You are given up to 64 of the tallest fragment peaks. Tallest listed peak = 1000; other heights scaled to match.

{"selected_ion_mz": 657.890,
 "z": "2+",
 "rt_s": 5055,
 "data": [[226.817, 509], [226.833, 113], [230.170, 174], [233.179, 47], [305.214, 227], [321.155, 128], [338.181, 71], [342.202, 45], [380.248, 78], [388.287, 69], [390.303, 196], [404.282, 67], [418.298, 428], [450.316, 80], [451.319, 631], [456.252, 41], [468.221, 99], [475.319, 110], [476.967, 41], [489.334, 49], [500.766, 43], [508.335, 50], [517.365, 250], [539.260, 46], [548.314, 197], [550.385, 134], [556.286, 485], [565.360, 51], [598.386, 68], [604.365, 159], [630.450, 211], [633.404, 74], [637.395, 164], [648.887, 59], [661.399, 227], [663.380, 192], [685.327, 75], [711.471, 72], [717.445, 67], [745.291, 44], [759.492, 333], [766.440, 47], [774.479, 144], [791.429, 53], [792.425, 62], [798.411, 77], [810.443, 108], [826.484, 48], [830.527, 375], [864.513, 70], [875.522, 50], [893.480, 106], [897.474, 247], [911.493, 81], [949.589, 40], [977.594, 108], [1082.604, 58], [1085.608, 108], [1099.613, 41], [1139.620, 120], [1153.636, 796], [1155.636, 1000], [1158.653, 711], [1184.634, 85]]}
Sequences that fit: {"(+304.21)-IVLEAFYR": "65%", "(+304.21)-IVIEAFYR": "35%"}
The sequence fits with Ile and with Leu.
Measured neutral mass: 1313.765 Da
Peak labels (first sequence): 305.214 -> tag ion, 321.155 -> y2-NH3+, 338.181 -> y2+, 342.202 -> VLE internal, 390.303 -> a1+, 418.298 -> b1+, 468.221 -> y3-NH3+, 517.365 -> b2+, 539.260 -> y4-NH3+, 556.286 -> y4+, 630.450 -> b3+, 648.887 -> p-H2O++, 685.327 -> y5+, 759.492 -> b4+, 798.411 -> y6+, 830.527 -> b5+, 897.474 -> y7+, 977.594 -> b6+

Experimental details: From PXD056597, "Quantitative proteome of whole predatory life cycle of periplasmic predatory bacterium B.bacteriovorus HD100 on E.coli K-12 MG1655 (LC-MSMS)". The biological material was derived from Bdellovibrio bacteriovorus HD100. Recorded for this sample: strain: HD100 and K-12 MG1655; material: cell pellet; genotype: wild type; medium: Ca/HEPES buffer. Peptides were produced with trypsin as the protease. Instrument for these spectra: Orbitrap Fusion Lumos.